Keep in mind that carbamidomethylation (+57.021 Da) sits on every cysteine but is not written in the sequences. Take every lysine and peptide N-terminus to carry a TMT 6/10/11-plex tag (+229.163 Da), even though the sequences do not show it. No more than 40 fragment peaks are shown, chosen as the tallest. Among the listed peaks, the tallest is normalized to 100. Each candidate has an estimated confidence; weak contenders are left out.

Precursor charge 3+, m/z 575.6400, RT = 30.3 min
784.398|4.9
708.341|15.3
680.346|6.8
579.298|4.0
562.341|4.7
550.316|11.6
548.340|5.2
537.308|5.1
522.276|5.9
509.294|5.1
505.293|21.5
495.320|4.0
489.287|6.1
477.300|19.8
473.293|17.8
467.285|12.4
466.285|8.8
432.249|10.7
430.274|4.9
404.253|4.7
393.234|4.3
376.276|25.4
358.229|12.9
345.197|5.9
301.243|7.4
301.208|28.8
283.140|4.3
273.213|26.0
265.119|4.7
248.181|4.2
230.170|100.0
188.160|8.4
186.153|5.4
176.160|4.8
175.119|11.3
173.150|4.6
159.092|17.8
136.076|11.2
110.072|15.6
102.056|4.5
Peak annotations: 175.119: y1 +R | 509.294: y6++ | 393.234: b1 +Y | 522.276: b2 +E | 579.298: b3 +G | 708.341: b4 +E | 680.346: a4 | 102.056: imm. E | 136.076: imm. Y | 159.092: imm. W | 230.170: whole tag
Sequence: YEGEWANNKR
ID confidence: good
Also possible: none close
Modified residues: only the fixed ones; Elemental formula: C71[13C]8H119N19[15N]2O22; Mass error: -3.8 ppm; Matched intensity: 38%; Protein: Junctophilin-1 (Jph1, Q9ET80); Species: Mus musculus; Neutral mass: 1723.898 Da

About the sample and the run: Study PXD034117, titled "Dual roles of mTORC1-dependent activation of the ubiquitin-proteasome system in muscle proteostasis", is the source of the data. In terms of species, the sample is from Mus musculus. Sample conditions: material: skeletal muscle. The peptides come from proteins digested with trypsin. Mass spectrometer used: Q Exactive HF.